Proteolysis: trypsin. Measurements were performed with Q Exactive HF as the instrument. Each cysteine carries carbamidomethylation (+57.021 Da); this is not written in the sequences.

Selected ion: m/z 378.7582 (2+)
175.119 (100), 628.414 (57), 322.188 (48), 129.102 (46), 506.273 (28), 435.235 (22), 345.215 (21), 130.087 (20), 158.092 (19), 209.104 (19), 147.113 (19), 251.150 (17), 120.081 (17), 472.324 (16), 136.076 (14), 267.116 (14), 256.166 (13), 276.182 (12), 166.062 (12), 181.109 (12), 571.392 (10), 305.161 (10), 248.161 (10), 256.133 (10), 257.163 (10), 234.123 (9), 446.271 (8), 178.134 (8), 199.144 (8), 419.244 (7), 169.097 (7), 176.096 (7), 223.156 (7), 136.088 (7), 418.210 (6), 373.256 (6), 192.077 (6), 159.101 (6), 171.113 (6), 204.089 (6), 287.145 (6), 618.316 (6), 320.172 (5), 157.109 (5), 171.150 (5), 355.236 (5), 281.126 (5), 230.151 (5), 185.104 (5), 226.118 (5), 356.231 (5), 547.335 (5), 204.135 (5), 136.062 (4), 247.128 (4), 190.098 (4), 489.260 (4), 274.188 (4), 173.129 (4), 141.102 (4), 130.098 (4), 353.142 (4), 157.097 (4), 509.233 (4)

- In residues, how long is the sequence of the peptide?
  Peptide length = 7 residues.

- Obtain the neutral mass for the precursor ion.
  From (m/z − 1.00728) × 2 we get 755.502 Da.

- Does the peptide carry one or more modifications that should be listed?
  Negative.

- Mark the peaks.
  y1 +R 175.119, y2 +V 274.188, y3 +V 373.256, y4 +V 472.324, y5 +V 571.392, y6 +G 628.414, y1-H2O 157.109, y1-NH3 158.092, y2-NH3 257.163, y3-NH3 356.231, b2-NH3 169.097, internal GVV 256.166, internal GVVV 355.236

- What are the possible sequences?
  - KGVVVVR - 99%

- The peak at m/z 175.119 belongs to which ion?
  At m/z 175.119 the ion is y1, which denotes the last residue (R), charge 1+.